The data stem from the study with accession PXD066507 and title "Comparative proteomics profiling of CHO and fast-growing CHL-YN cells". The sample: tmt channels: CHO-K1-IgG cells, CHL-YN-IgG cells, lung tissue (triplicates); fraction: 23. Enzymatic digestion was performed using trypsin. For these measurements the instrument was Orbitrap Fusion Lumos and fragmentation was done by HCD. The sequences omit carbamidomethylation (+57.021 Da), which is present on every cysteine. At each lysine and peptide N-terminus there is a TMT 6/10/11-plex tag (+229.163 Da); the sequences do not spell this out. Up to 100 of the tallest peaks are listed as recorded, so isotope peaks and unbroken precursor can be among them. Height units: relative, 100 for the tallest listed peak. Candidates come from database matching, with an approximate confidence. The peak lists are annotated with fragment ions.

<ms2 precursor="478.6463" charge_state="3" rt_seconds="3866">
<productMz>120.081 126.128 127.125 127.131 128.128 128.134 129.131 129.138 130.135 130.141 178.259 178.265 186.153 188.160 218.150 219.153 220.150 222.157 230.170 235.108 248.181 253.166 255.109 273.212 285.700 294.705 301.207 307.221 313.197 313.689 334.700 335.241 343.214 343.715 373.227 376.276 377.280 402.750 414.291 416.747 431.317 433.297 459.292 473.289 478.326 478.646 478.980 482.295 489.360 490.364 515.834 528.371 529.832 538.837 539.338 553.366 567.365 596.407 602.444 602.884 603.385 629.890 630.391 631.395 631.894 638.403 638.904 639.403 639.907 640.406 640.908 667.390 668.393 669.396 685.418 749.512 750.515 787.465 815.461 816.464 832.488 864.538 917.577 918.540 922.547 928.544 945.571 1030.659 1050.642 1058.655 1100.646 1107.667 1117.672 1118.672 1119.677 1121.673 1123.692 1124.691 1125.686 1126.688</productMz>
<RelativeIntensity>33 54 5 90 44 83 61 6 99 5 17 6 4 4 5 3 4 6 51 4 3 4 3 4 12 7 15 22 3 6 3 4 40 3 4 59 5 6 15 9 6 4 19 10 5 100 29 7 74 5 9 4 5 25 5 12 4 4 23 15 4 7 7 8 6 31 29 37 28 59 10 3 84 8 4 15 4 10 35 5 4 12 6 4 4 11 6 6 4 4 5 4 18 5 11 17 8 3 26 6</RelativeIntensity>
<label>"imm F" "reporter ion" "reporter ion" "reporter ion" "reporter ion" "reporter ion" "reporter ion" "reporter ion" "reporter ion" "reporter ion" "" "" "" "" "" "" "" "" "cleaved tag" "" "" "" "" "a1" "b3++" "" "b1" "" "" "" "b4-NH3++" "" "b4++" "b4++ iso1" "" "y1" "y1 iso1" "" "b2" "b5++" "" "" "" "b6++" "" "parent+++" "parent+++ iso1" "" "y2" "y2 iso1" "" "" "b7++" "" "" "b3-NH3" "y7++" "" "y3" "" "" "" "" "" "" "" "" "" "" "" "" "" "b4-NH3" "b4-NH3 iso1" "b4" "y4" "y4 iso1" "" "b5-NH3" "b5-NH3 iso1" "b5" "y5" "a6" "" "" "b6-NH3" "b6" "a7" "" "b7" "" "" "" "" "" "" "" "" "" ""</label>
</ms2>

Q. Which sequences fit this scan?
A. {"ALRDFLLK": "99%"}